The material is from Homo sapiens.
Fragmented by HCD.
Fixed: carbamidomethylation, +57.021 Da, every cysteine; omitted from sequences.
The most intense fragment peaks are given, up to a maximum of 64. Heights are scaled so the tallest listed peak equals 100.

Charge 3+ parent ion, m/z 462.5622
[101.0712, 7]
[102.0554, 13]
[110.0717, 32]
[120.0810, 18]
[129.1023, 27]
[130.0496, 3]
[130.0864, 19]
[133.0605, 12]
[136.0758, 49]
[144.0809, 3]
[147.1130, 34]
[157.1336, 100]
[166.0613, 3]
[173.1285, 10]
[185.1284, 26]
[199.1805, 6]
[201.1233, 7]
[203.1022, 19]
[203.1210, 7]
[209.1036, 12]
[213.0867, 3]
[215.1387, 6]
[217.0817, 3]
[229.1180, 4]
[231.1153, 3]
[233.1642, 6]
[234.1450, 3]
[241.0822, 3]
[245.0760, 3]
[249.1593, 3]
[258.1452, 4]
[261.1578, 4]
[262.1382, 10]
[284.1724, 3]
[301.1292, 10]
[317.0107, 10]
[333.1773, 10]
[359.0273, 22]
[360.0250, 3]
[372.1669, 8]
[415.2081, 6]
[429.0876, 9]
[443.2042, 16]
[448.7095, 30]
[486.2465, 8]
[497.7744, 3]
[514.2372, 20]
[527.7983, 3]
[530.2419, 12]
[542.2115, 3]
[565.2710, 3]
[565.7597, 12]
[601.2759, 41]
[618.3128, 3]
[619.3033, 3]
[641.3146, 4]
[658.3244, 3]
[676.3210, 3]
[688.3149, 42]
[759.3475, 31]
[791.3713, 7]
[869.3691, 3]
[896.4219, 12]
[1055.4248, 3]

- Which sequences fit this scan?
  ALAAYHAPEEADK (99%)

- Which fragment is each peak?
  147.1130 [y1] | 262.1382 [y2] | 333.1773 [y3] | 688.3149 [y6] | 759.3475 [y7] | 448.7095 [y8++] | 530.2419 [y9++] | 565.7597 [y10++] | 601.2759 [y11++] | 185.1284 [b2] | 129.1023 [y1-H2O] | 130.0864 [y1-NH3] | 157.1336 [a2] | 209.1036 [HA internal] | 301.1292 [YH internal] | 372.1669 [AYH internal] | 443.2042 [AAYH internal] | 542.2115 [PEEAD internal] | 102.0554 [imm E] | 110.0717 [imm H] | 136.0758 [imm Y]

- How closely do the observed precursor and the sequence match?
  With a calculated m/z of 462.5614, the error comes to +1.8 ppm.

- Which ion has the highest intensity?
  m/z 157.1336: a2, the first 2 residues (AL), charge 1+, minus CO.

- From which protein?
  E3 ubiquitin-protein ligase HUWE1 (HUWE1, Q7Z6Z7), residues 1952 to 1964.

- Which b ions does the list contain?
  b2.